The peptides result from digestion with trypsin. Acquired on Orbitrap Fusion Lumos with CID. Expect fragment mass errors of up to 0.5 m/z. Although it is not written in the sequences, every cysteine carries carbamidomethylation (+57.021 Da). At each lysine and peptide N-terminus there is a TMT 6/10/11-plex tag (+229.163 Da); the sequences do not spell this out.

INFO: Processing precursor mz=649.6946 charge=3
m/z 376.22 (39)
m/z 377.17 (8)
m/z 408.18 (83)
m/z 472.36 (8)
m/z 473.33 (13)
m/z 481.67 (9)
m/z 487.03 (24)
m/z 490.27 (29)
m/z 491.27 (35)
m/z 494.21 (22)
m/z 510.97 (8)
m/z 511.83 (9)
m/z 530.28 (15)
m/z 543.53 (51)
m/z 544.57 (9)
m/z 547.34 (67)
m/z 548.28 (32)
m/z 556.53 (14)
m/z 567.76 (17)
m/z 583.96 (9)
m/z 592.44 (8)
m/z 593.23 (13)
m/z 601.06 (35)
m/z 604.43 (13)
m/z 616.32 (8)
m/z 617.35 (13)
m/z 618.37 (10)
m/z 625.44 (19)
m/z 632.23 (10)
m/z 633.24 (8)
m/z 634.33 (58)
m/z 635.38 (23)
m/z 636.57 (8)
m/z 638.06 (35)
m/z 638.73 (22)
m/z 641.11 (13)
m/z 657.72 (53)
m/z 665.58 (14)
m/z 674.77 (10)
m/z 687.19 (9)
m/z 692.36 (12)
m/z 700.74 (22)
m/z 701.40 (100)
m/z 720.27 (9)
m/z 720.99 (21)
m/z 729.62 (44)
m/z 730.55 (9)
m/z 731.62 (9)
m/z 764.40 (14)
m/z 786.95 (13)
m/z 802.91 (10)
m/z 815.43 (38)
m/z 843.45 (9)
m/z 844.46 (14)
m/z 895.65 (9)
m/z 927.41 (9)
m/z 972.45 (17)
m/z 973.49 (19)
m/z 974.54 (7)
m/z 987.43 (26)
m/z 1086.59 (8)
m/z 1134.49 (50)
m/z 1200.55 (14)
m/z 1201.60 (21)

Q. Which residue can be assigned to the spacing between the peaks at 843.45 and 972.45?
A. The distance between the peaks is 129.00, which fits the residue mass of glutamate (E), 129.04.

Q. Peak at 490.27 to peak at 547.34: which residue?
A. Gap: 57.07 | Match: glycine (G) | Residue mass: 57.02

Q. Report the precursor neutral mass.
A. From (m/z − 1.00728) × 3 we get 1946.062 Da.

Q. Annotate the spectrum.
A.
376.22	y1
377.17	y1+i
490.27	y2
530.28	y3-NH3
543.53	b7²⁺
547.34	y3
548.28	y3+i
601.06	b8²⁺
616.32	y4-H2O
617.35	y9²⁺ or y4-NH3
634.33	y4
635.38	y4+i
657.72	b9²⁺
700.74	b10²⁺
729.62	b11²⁺
802.91	y12²⁺
815.43	a5
843.45	b5
844.46	y6-H2O
972.45	b6
1086.59	y8-H2O
1200.55	b8

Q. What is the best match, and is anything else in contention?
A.
  LEELEEIDLSGNK	99%

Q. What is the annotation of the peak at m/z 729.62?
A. Identity of m/z 729.62: b11²⁺ - the first 11 residues (LEELEEIDLSG), charge 2+.

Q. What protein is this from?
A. PH domain leucine-rich repeat-containing protein phosphatase 1 (PHLPP1, O60346), residues 1059 to 1071.

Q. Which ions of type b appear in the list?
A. b5, b6, b7, b8, b9, b10 and b11.

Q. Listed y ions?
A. y1, y2, y3, y4 and y12.